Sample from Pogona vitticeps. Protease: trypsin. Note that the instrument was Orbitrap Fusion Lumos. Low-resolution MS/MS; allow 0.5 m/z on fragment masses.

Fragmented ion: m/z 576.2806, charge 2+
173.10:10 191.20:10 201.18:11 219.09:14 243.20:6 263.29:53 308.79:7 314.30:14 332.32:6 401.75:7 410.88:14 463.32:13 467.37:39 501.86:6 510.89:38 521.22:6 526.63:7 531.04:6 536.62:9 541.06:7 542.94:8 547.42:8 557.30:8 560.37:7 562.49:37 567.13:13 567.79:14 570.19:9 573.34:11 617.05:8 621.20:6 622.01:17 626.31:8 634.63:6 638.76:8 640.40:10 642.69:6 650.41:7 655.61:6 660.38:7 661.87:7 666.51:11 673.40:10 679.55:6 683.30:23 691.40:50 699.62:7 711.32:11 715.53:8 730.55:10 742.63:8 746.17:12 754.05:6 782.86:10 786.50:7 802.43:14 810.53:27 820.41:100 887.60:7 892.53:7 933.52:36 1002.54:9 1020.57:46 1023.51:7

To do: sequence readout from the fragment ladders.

For the precursor at m/z 576.2806 in charge state 2+, the neutral mass is 1150.547 Da.

In the y series, reading runs from the C-terminus and begins at water plus a proton (19.018):
y 463.32: +444.30 = an open gap
y 562.49: +99.17 = V
y 691.40: +128.91 = E
y 820.41: +129.01 = E
y 933.52: +113.11 = L/I
y 1020.57: +87.05 = S
How far from the last y ion to MH+? 130.98 = M

With a proton (1.007) as the starting point, the b ladder from the N-terminus reads:
b2 219.09: +218.08 = possibly A + F, or A + M(+15.99), or M + S
b3 332.32: +113.23 = L/I

That gives MSLEEV[444.30]; these steps do not settle the rest. L stands for leucine or isoleucine, which have the same mass.

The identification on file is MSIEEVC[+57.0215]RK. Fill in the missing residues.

444.30 = C[+57.0215]RK (calculated 444.227)
Total: 1150.547 Da calculated, 1150.547 Da from the precursor.

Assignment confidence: 99%
Peak assignments: 191.20 is a2+, 201.18 is b2-H2O+, 219.09 is b2+, 314.30 is b3-H2O+, 332.32 is b3+, 410.88 is y6++, 463.32 is y3+, 467.37 is y7++, 510.89 is y8++, 562.49 is y4+, 567.13 is precursor-H2O++, 673.40 is y5-H2O+, 691.40 is y5+, 802.43 is y6-H2O+, 820.41 is y6+, 933.52 is y7+, 1002.54 is y8-H2O+, 1020.57 is y8+